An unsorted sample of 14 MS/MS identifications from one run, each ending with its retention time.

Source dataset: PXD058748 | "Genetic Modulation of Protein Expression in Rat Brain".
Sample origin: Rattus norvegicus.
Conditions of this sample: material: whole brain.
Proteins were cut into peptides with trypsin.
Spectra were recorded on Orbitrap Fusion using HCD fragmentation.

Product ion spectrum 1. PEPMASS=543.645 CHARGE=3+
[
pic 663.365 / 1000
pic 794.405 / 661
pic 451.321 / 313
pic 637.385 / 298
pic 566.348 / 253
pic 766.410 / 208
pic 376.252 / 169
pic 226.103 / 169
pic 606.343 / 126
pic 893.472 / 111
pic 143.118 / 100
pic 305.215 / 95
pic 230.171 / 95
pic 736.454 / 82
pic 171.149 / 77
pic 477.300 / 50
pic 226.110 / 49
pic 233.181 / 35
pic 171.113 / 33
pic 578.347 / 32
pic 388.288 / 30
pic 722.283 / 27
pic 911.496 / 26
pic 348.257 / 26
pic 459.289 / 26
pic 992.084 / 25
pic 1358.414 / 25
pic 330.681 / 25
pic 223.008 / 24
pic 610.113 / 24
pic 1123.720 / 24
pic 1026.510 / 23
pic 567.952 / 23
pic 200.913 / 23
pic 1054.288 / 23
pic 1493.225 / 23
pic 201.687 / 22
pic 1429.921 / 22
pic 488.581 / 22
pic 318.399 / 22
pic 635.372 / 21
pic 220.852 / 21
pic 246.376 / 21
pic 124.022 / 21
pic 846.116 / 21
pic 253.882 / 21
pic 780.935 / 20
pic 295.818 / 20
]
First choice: (tmtpro)-ATEGMVVADK(tmtpro)
Confidence in the match: 99%
What each peak is:
mz,ion
143.118,internal VA-CO
171.113,internal VA
305.215,cleaved tag
348.257,a1
376.252,b1
451.321,y1
459.289,b2-H2O
477.300,b2
566.348,y2
578.347,a3
606.343,b3
635.372,a4
637.385,y3
663.365,b4
736.454,y4
766.410,a5
794.405,b5
893.472,b6
Retention time: 84.8 min

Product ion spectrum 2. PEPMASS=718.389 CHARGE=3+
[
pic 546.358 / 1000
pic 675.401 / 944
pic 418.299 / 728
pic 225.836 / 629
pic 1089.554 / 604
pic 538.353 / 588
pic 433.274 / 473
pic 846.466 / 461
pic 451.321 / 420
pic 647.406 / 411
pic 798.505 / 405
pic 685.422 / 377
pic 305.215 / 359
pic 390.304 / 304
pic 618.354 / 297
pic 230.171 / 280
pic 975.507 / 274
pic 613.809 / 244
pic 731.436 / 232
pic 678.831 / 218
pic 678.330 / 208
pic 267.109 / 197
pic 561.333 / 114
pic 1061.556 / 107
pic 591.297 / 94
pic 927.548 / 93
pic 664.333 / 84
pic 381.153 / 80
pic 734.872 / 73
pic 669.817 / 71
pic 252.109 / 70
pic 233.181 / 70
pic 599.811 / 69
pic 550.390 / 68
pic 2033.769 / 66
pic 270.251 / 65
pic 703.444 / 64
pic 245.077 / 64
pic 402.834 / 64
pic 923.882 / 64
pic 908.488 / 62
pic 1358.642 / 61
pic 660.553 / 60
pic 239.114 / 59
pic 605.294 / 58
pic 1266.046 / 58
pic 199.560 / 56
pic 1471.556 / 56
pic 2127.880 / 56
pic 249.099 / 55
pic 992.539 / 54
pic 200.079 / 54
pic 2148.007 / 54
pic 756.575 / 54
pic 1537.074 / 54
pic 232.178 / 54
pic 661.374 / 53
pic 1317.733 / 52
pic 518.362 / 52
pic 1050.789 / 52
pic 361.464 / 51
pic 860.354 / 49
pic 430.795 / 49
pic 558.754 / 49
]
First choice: (tmtpro)-QQGLDENHELFSK(tmtpro)
Confidence in the match: 99%
What each peak is:
mz,ion
239.114,internal HE-CO
245.077,internal DE
249.099,internal HE-H2O
252.109,internal NH
267.109,internal HE
305.215,cleaved tag
381.153,internal ENH
433.274,b1
451.321,y1
538.353,y2
561.333,b2
605.294,b8-NH3²⁺
613.809,b8²⁺
618.354,b3
669.817,b9-NH3²⁺
678.330,b9²⁺
678.831,b9²⁺ iso1
685.422,y3
703.444,a4
731.436,b4
734.872,b10²⁺
798.505,y4
846.466,b5
927.548,y5
975.507,b6
1061.556,a7
1089.554,b7
Retention time: 89.1 min

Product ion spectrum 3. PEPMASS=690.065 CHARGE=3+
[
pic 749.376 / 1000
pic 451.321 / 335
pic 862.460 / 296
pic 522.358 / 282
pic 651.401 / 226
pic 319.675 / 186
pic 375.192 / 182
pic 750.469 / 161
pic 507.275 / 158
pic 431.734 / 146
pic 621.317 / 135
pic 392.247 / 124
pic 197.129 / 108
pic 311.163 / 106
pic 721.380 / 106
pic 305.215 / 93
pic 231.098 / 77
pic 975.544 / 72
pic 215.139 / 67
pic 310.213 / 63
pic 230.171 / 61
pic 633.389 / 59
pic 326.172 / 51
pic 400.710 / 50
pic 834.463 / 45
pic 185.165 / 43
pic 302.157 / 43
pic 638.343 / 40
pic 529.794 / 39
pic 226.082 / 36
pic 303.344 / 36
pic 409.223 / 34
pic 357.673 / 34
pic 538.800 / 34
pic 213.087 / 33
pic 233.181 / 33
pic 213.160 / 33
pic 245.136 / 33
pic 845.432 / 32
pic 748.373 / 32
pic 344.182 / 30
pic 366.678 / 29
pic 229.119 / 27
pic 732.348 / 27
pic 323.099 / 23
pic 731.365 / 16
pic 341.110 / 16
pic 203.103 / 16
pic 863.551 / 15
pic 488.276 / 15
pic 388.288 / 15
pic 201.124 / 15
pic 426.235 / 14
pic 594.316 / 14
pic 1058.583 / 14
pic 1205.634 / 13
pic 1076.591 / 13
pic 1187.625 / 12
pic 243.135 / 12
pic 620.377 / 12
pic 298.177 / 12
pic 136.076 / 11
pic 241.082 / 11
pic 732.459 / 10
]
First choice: (tmtpro)-SDNQILTEIVEAK(tmtpro)
Confidence in the match: 99%
What each peak is:
mz,ion
185.165,internal IV-CO
197.129,internal LT-H2O
201.124,internal VE-CO
203.103,internal TE-CO
213.087,internal TE-H2O
213.160,internal IV
215.139,internal LT
229.119,internal VE
231.098,internal TE
243.135,internal EI
305.215,cleaved tag
326.172,internal LTE-H2O
344.182,internal LTE
392.247,b1
451.321,y1
507.275,b2
522.358,y2
621.317,b3
633.389,y3-H2O
651.401,y3
721.380,a4
731.365,b4-H2O
732.348,b4-NH3
732.459,y4-H2O
749.376,b4
750.469,y4
834.463,a5
845.432,b5-NH3
862.460,b5
863.551,y5
975.544,b6
1058.583,b7-H2O
1076.591,b7
1187.625,b8-H2O
1205.634,b8
Retention time: 106.1 min

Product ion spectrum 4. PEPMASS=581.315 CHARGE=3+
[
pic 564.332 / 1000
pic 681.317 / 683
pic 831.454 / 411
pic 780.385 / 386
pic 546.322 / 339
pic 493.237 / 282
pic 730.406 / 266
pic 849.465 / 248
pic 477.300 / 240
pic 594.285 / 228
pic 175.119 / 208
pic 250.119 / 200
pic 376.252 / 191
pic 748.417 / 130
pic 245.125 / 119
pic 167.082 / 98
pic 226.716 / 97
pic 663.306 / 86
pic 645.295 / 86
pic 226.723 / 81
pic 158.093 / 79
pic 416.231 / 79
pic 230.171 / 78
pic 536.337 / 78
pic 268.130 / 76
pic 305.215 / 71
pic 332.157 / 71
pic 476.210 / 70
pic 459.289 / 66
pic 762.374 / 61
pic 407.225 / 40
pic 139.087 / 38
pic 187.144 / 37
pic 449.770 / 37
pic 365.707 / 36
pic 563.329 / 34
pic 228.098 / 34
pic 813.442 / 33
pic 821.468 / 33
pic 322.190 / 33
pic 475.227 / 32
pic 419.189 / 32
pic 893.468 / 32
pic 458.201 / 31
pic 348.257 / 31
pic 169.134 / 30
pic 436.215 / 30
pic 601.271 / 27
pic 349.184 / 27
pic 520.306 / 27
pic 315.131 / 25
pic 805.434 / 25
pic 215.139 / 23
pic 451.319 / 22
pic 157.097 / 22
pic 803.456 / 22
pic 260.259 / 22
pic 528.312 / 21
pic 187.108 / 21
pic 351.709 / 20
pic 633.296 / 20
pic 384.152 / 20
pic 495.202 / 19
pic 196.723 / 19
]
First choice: (tmtpro)-ATSPSTLVSTGSSSR
Confidence in the match: 99%
What each peak is:
mz,ion
158.093,y1-NH3
175.119,y1
187.108,internal VS
187.144,internal TL-CO
215.139,internal TL
245.125,y2-NH3
305.215,cleaved tag
332.157,y3-NH3
348.257,a1
349.184,y3
376.252,b1
419.189,y4-NH3
436.215,y4
459.289,b2-H2O
475.227,y5-H2O
476.210,y5-NH3
477.300,b2
493.237,y5
536.337,a3
546.322,b3-H2O
564.332,b3
594.285,y6
663.306,y7-H2O
681.317,y7
730.406,b5-H2O
748.417,b5
762.374,y8-H2O
780.385,y8
821.468,a6
831.454,b6-H2O
849.465,b6
893.468,y9
Retention time: 67.8 min

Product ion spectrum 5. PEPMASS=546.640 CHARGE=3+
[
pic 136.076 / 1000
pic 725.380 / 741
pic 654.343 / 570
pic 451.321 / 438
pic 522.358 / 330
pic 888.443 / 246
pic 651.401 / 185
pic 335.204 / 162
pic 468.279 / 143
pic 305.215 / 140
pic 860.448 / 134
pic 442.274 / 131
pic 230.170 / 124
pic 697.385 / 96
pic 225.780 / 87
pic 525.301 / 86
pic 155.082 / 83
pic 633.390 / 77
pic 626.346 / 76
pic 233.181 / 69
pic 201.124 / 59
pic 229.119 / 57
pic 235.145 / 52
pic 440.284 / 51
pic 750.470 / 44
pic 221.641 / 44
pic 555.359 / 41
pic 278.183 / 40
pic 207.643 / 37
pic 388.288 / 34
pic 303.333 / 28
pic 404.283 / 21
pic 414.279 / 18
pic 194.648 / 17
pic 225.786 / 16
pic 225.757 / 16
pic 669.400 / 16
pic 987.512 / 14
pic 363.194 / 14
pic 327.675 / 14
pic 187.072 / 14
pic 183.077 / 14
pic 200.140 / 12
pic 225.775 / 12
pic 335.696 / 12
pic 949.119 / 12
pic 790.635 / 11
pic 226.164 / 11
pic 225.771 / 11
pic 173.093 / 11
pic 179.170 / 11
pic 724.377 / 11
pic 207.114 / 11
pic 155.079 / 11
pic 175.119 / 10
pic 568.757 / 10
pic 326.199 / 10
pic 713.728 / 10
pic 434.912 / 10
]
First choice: (tmtpro)-YGEAYVEAK(tmtpro)
Confidence in the match: 99%
What each peak is:
mz,ion
136.076,immonium Y
187.072,internal GE
201.124,internal VE-CO
226.164,y1²⁺
229.119,internal VE
305.215,cleaved tag
440.284,a1
451.321,y1
468.279,b1
522.358,y2
525.301,b2
626.346,a3
633.390,y3-H2O
651.401,y3
654.343,b3
697.385,a4
725.380,b4
750.470,y4
860.448,a5
888.443,b5
987.512,b6
Retention time: 82.4 min

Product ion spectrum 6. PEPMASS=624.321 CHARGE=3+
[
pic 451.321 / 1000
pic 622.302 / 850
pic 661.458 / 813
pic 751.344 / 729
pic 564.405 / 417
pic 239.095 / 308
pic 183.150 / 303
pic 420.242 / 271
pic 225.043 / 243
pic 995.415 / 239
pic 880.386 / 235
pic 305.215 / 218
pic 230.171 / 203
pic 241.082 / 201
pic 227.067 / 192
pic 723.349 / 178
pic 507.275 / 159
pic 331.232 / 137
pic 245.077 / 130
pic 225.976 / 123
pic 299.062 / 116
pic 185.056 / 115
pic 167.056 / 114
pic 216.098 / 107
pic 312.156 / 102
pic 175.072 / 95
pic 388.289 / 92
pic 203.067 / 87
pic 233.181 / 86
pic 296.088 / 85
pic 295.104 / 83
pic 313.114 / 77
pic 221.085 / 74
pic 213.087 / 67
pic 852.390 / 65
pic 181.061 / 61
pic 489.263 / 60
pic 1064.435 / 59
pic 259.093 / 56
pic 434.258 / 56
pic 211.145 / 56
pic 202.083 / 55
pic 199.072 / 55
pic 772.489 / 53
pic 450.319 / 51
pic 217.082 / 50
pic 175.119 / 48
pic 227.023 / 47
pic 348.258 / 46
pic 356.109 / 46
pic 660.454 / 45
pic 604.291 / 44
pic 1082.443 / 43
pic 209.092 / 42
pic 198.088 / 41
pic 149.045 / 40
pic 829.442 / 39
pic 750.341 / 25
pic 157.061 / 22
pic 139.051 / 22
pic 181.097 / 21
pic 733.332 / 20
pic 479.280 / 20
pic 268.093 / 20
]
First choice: (tmtpro)-DSDEEDSQPLK(tmtpro)
Confidence in the match: 99%
What each peak is:
mz,ion
175.072,internal SD-CO
183.150,internal PL-CO
185.056,internal SD-H2O
198.088,internal SQ-H2O
203.067,internal SD
211.145,internal PL
216.098,internal SQ
217.082,internal DE-CO
227.067,internal DE-H2O
241.082,internal EE-H2O
245.077,internal DE
259.093,internal EE
305.215,cleaved tag
331.232,y3²⁺
420.242,b1
451.321,y1
479.280,a2
489.263,b2-H2O
507.275,b2
564.405,y2
604.291,b3-H2O
622.302,b3
661.458,y3
723.349,a4
733.332,b4-H2O
751.344,b4
772.489,y4-NH3
852.390,a5
880.386,b5
995.415,b6
1064.435,b7-H2O
1082.443,b7
Retention time: 62.9 min

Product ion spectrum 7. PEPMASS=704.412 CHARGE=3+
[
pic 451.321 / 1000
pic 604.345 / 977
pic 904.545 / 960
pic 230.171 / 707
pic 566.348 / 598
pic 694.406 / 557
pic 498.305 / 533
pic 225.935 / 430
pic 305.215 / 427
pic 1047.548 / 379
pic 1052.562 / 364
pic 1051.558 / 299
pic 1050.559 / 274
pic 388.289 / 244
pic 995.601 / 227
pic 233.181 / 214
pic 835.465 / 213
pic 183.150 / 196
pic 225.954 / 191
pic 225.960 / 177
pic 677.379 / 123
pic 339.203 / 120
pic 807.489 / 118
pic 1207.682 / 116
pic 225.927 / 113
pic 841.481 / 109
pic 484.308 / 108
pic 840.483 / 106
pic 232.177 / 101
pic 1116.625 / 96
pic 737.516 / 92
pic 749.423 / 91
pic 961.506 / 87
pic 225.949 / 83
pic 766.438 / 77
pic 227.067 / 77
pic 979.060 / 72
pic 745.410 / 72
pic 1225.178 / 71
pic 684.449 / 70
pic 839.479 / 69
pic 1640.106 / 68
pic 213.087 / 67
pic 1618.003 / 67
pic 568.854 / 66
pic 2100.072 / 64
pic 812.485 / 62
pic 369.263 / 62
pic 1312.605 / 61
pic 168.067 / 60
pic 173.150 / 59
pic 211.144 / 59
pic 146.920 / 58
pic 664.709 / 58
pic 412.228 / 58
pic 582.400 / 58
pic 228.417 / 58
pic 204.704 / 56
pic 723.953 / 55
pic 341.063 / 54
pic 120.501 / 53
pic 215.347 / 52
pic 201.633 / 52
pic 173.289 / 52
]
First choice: (tmtpro)-K(tmtpro)EEPDPLQDK(tmtpro)
Confidence in the match: 99%
What each peak is:
mz,ion
183.150,internal PL-CO
211.144,internal PL
213.087,internal PD
305.215,cleaved tag
339.203,internal PLQ
369.263,b1²⁺
451.321,y1
498.305,b3²⁺
566.348,y2
604.345,b5²⁺
677.379,y3-NH3
694.406,y3
737.516,b1
807.489,y4
904.545,y5
995.601,b3
1116.625,y7
1207.682,b5
Retention time: 83.0 min

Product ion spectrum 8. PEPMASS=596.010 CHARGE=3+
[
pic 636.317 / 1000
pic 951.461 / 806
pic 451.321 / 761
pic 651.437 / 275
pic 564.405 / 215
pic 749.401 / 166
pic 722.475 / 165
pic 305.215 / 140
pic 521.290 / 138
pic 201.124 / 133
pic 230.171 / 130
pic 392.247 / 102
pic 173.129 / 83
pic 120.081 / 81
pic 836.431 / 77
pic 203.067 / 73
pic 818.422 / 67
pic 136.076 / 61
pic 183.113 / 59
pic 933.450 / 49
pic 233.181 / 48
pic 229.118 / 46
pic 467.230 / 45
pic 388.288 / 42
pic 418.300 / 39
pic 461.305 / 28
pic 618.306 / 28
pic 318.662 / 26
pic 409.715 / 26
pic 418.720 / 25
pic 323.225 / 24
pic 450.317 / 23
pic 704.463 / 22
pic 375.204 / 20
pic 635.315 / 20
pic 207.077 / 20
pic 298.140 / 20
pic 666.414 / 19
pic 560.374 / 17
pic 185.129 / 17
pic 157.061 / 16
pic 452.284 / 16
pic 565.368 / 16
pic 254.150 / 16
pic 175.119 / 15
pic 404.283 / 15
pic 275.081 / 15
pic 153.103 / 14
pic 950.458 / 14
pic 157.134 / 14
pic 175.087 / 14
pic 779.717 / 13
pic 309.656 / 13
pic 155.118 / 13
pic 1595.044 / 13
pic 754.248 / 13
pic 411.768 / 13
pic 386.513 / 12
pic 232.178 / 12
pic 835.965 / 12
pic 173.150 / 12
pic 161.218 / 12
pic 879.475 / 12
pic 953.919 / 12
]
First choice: (tmtpro)-SEDLSDIASLK(tmtpro)
Confidence in the match: 99%
What each peak is:
mz,ion
157.134,internal IA-CO
173.129,internal LS-CO
183.113,internal LS-H2O
185.129,internal IA
201.124,internal LS
203.067,internal SD
229.118,internal DL
305.215,cleaved tag
392.247,b1
451.321,y1
521.290,b2
564.405,y2
618.306,b3-H2O
636.317,b3
651.437,y3
704.463,y4-H2O
722.475,y4
749.401,b4
818.422,b5-H2O
836.431,b5
933.450,b6-H2O
951.461,b6
Retention time: 101.3 min

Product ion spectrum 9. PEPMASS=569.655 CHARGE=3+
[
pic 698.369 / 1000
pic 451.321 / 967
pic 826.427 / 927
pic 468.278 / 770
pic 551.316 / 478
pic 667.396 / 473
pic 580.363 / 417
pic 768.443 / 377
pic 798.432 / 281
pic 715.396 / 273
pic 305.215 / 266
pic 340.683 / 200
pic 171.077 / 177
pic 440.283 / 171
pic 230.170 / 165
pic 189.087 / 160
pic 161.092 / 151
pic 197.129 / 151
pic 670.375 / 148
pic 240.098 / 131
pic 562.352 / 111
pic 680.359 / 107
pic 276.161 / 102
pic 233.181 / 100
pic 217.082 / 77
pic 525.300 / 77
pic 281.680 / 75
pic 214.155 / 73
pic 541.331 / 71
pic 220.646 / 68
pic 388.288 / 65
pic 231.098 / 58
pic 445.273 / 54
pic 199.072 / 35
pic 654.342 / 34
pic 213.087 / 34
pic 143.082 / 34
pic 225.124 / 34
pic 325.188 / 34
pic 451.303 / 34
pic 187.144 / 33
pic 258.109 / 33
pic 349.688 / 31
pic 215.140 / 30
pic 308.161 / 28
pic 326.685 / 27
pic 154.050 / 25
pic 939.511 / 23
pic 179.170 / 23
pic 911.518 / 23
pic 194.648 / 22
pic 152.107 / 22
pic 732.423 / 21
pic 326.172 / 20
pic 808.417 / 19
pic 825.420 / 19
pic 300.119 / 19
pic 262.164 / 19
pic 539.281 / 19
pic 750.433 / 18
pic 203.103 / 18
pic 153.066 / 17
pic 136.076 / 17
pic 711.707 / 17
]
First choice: (tmtpro)-YTEQITSEK(tmtpro)
Confidence in the match: 99%
What each peak is:
mz,ion
136.076,immonium Y
161.092,internal TS-CO
171.077,internal TS-H2O
187.144,internal IT-CO
189.087,internal TS
197.129,internal IT-H2O
199.072,internal SE-H2O
203.103,internal TE-CO
213.087,internal TE-H2O
215.140,internal IT
217.082,internal SE
231.098,internal TE
240.098,internal EQ-H2O
258.109,internal EQ
281.680,y2-H2O²⁺
305.215,cleaved tag
440.283,a1
451.321,y1
468.278,b1
541.331,a2
551.316,b2-H2O
562.352,y2-H2O
580.363,y2
667.396,y3
670.375,a3
680.359,b3-H2O
698.369,b3
750.433,y4-H2O
768.443,y4
798.432,a4
808.417,b4-H2O
826.427,b4
911.518,a5
939.511,b5
Retention time: 77.1 min

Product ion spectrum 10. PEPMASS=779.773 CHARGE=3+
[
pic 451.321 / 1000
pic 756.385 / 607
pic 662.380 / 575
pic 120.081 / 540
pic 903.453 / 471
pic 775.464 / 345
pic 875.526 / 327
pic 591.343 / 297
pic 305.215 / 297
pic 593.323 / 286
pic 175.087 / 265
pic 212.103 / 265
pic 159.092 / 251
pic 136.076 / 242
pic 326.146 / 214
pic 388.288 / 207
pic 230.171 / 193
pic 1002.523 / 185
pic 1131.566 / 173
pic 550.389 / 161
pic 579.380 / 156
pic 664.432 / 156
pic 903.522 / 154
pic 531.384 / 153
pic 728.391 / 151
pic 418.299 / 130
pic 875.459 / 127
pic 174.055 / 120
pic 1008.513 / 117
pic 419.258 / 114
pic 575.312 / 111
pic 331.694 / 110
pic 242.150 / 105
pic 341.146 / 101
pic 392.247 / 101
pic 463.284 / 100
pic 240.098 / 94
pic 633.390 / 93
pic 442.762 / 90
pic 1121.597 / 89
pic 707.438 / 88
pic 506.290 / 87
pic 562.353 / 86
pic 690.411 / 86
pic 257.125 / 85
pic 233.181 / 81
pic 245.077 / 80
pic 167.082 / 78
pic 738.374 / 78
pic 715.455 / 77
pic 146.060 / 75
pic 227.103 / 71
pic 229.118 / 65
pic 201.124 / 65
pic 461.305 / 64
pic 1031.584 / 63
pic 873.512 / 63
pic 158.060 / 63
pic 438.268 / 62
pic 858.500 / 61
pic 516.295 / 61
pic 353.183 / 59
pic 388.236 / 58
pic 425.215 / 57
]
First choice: (tmtpro)-SAQALQQLEDELQQK(tmtpro)
Confidence in the match: 99%
What each peak is:
mz,ion
305.215,cleaved tag
392.247,b1
451.321,y1
463.284,b2
562.353,y2-NH3
579.380,y2
591.343,b3
662.380,b4
690.411,y3-NH3
707.438,y3
775.464,b5
875.526,a6
903.522,b6
1031.584,b7
Retention time: 106.2 min

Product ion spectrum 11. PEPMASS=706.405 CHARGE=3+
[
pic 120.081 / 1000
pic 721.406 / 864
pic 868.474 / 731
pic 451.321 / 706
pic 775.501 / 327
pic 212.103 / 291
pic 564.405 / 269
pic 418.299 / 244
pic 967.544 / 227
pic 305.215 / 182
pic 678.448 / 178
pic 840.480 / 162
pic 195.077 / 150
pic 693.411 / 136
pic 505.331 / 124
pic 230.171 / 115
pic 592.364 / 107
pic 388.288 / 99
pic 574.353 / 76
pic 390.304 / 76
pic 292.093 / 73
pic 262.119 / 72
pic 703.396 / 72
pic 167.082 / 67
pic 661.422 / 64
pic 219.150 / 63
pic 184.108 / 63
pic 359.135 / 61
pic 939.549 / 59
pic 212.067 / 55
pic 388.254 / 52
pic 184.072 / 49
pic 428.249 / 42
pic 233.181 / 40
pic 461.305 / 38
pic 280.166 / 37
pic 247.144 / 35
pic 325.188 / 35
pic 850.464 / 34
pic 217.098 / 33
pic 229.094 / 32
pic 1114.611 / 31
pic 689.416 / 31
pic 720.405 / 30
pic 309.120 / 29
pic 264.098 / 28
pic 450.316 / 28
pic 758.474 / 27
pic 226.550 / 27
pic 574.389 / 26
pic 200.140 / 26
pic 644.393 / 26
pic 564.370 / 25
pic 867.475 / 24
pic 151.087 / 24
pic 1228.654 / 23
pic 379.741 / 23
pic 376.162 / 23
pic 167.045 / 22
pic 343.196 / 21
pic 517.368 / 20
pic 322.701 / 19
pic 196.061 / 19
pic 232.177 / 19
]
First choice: (tmtpro)-LSSEFVFNNPNIK(tmtpro)
Confidence in the match: 99%
What each peak is:
mz,ion
120.081,immonium F
184.108,internal NP-CO
212.103,internal NP
219.150,internal FV-CO
229.094,internal NN
247.144,internal FV
262.119,internal FN
305.215,cleaved tag
325.188,internal PNI
376.162,internal FNN
379.741,y4-NH3²⁺
388.254,y4²⁺
390.304,a1
418.299,b1
451.321,y1
505.331,b2
564.370,a3
564.405,y2
574.353,b3-H2O
592.364,b3
661.422,y3-NH3
678.448,y3
693.411,a4
703.396,b4-H2O
721.406,b4
758.474,y4-NH3
775.501,y4
840.480,a5
868.474,b5
939.549,a6
967.544,b6
1114.611,b7
1228.654,b8
Retention time: 104.5 min

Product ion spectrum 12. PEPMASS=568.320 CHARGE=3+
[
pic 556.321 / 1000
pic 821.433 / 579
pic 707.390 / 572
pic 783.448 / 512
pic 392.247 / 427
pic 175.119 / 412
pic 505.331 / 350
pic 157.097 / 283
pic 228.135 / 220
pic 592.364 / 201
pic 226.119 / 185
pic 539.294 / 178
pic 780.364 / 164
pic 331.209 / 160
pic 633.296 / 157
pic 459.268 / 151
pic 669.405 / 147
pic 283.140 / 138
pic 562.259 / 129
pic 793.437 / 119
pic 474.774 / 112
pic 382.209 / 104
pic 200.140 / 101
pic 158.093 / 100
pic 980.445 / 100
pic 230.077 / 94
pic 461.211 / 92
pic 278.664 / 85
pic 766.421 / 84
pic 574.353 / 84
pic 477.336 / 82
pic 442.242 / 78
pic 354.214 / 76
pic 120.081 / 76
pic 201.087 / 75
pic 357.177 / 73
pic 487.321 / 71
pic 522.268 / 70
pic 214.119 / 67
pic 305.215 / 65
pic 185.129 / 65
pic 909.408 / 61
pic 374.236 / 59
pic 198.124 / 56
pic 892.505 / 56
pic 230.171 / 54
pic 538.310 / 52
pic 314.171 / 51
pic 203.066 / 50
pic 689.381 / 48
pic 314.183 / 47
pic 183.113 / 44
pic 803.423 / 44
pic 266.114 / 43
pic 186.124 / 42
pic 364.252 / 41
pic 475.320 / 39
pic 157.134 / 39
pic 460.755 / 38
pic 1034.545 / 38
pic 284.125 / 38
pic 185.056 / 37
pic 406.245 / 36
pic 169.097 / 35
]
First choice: (tmtpro)-SLSDNVNLPQGVR
Confidence in the match: 99%
What each peak is:
mz,ion
157.097,internal GV
158.093,y1-NH3
175.119,y1
185.056,internal SD-H2O
186.124,internal NV-CO
198.124,internal PQ-CO
200.140,internal NL-CO
203.066,internal SD
214.119,internal NV
226.119,internal PQ
228.135,internal NL
230.077,internal DN
278.664,y5²⁺
283.140,internal PQG
305.215,cleaved tag
314.183,y3-NH3
331.209,y3
364.252,a1
382.209,internal PQGV
392.247,b1
442.242,y4-NH3
459.268,y4
477.336,a2
487.321,b2-H2O
505.331,b2
539.294,y5-NH3
556.321,y5
574.353,b3-H2O
592.364,b3
669.405,y6
689.381,b4-H2O
707.390,b4
766.421,y7-NH3
783.448,y7
793.437,a5
803.423,b5-H2O
821.433,b5
1034.545,b7
Retention time: 94.0 min

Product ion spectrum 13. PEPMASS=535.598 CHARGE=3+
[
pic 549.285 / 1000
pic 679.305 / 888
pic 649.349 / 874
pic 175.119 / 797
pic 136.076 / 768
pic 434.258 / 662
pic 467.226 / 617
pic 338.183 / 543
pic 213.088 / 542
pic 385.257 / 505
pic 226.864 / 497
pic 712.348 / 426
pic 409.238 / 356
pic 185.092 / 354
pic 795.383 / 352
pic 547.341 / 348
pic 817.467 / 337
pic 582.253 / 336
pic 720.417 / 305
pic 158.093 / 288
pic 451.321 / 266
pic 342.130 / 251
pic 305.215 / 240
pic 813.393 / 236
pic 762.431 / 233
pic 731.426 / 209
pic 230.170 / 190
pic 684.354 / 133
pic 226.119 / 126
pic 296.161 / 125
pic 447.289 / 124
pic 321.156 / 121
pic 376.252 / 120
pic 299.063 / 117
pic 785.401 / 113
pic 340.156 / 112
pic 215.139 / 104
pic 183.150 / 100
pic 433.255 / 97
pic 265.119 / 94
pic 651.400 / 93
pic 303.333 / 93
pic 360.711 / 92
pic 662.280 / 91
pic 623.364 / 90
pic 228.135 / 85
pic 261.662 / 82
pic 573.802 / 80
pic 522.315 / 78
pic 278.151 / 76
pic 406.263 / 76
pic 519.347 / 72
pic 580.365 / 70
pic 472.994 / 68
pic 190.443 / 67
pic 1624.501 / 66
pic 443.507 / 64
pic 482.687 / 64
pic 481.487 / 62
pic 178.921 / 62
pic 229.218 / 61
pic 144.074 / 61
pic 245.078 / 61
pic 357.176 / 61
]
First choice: (tmtpro)-EDYTIPDEYR
Confidence in the match: 99%
What each peak is:
mz,ion
136.076,immonium Y
158.093,y1-NH3
175.119,y1
185.092,internal PD-CO
213.088,internal PD
215.139,internal TI
245.078,internal DE
265.119,internal YT
305.215,cleaved tag
321.156,y2-NH3
338.183,y2
340.156,y5²⁺
342.130,internal PDE
406.263,a1
434.258,b1
467.226,y3
549.285,b2
582.253,y4
662.280,y5-NH3
679.305,y5
684.354,a3
712.348,b3
785.401,a4
795.383,b4-H2O
813.393,b4
Retention time: 81.4 min

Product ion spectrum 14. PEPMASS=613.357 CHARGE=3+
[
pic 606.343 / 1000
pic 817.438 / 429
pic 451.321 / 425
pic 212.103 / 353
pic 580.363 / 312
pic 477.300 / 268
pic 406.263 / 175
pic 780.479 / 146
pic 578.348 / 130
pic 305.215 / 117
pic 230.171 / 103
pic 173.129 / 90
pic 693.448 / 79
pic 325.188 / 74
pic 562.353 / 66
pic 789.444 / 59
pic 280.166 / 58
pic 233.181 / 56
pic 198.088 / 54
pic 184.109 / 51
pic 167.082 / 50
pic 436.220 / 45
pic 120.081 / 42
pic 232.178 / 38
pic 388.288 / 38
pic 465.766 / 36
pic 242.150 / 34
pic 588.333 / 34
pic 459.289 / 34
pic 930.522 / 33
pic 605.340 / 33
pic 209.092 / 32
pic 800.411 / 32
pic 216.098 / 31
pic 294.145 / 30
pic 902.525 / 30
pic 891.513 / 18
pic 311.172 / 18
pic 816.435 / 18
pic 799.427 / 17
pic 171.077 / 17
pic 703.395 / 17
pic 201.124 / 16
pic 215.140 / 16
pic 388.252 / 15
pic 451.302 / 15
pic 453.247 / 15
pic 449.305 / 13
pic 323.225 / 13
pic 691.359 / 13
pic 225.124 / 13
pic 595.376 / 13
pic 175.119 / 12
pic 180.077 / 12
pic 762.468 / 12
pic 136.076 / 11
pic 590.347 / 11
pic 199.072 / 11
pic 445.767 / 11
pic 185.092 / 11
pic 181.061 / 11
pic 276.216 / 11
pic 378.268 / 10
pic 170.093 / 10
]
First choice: (tmtpro)-TAEPNLQSLEK(tmtpro)
Confidence in the match: 99%
What each peak is:
mz,ion
173.129,internal SL-CO
184.109,internal PN-CO
198.088,internal QS-H2O
201.124,internal SL
212.103,internal PN
216.098,internal QS
242.150,internal LQ
305.215,cleaved tag
325.188,internal PNL
378.268,a1
406.263,b1
445.767,y5-H2O²⁺
449.305,a2
451.321,y1
453.247,internal PNLQ
459.289,b2-H2O
477.300,b2
562.353,y2-H2O
578.348,a3
580.363,y2
588.333,b3-H2O
606.343,b3
693.448,y3
703.395,b4
762.468,y4-H2O
780.479,y4
789.444,a5
799.427,b5-H2O
800.411,b5-NH3
817.438,b5
891.513,y5-NH3
902.525,a6
930.522,b6
Retention time: 96.5 min